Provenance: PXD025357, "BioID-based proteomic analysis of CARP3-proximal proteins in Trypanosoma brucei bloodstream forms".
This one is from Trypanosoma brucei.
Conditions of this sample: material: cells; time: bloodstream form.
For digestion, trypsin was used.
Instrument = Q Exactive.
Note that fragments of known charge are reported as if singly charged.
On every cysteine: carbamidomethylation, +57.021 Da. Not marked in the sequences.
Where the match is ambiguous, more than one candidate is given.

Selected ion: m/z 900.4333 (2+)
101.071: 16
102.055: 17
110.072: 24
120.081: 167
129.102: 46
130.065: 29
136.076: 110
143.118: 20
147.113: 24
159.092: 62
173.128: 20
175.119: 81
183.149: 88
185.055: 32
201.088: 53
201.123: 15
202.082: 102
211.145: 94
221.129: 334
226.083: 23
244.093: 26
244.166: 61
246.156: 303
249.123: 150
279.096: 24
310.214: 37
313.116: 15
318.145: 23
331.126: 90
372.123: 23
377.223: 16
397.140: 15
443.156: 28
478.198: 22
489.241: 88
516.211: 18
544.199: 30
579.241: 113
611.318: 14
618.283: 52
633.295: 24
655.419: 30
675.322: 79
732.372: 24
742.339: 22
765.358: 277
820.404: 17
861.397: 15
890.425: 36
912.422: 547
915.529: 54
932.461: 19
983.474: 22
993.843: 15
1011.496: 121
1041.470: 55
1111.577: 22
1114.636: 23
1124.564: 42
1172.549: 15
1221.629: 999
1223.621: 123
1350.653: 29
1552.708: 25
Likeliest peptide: TFSNEPLVFFEAGDAR
Certainty: very strong, 99%
Other possibilities: none close
PTMs: none | Mass error: -0.3 ppm | Bond coverage: 10 of 15 | Observed mass: 1798.852 Da
Labelled peaks: 175.119 (y1), 246.156 (y2), 489.241 (y5), 618.283 (y6), 765.358 (y7), 912.422 (y8), 1011.496 (y9), 1124.564 (y10), 1221.629 (y11), 611.318 (y11^2+), 249.123 (b2), 579.241 (b5), 318.145 (b3-H2O), 221.129 (a2), 183.149 (int. PL-CO), 201.088 (int. EA), 202.082 (int. SN), 211.145 (int. PL), 226.083 (int. NE-H2O), 244.093 (int. NE), 310.214 (int. PLV), 313.116 (int. SNE-H2O), 331.126 (int. SNE), 102.055 (immonium E), 120.081 (immonium F)